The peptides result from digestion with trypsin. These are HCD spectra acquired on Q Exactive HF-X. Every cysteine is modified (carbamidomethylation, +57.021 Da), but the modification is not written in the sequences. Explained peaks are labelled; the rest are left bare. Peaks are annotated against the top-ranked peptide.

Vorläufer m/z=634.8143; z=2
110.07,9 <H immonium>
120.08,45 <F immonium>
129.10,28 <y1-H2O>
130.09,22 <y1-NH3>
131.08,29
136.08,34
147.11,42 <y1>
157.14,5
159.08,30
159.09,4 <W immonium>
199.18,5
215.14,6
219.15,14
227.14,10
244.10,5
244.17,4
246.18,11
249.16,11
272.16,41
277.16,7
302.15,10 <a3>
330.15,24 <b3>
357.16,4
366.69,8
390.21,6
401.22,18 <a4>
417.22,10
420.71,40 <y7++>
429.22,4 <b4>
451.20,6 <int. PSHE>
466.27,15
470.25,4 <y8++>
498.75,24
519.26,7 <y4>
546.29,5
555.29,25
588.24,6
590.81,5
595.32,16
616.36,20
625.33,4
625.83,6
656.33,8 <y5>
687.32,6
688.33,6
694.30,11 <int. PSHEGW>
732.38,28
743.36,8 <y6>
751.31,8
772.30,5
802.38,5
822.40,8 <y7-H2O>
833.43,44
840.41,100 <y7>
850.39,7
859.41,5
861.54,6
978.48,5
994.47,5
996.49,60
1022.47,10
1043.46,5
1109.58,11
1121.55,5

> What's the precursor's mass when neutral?
Evaluating 2 × (m/z − 1.00728) gives 1267.614 Da.

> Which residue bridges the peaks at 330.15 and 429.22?
With a residue mass of 99.07, valine (V) matches the gap of 99.07.

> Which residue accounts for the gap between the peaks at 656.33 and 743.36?
The separation is 87.03, consistent with serine (S) at residue mass 87.03.

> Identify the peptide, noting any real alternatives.
1) (pyro)-QAFVPSHEGWK (confidence 99%)